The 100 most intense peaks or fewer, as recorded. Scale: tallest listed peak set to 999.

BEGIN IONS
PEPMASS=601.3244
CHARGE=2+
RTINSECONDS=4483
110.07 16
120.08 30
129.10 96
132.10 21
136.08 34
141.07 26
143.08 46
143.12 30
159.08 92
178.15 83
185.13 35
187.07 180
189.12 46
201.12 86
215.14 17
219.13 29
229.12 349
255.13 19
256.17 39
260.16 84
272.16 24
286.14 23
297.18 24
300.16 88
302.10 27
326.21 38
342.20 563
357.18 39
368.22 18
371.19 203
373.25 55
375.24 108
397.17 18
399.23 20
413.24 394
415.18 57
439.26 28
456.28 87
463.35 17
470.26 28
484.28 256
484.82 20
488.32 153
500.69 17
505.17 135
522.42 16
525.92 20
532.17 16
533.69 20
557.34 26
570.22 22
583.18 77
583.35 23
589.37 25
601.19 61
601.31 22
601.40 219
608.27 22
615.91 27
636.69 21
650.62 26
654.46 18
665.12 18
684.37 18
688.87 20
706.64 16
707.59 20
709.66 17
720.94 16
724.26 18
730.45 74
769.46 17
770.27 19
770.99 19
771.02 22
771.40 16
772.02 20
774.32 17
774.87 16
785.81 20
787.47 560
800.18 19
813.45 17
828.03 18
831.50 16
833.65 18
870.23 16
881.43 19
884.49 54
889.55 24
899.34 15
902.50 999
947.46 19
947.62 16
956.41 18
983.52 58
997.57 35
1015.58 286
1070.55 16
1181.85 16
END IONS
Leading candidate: GEIDGELLRSL
Confidence: firm
Modified residues: none; Explained intensity: 53%; Protein's organism: Homo sapiens; Precursor neutral mass: 1200.634 Da; Residues the ladder does not order: G1-E2, E6-L7
Annotated peaks: y1 (132.10); a2 (159.08); b2 (187.07); y2-H2O (201.12); y2 (219.13); ID internal (229.12); a3 (272.16); IDG internal (286.14); b3 (300.16); DGE internal (302.10); y3 (375.24); b4-H2O (397.17); GELL internal (413.24); b4 (415.18); y4 (488.32); y6 (730.45); y7-H2O (769.46); y7 (787.47); y8-H2O (884.49); y8 (902.50); b9 (983.52); y9-H2O (997.57); y9 (1015.58); b10 (1070.55)

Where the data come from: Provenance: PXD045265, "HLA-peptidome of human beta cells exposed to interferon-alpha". Source species: Homo sapiens. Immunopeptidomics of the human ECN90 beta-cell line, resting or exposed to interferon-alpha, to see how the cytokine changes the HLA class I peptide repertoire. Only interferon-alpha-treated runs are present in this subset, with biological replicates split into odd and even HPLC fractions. HLA-I immunoprecipitation with W6/32 antibody, peptides eluted in 10% acetic acid, fractionated by RP-HPLC (odd/even pools), analysed on Ultimate 3000 RSLCnano with Fusion Lumos, C18 column, DDA, label-free. Experimental condition: strain: ECN90 beta-cell line; material: pancreatic beta cells; treatment: interferon-alpha; fraction: odd HPLC fractions pool. Protease: none.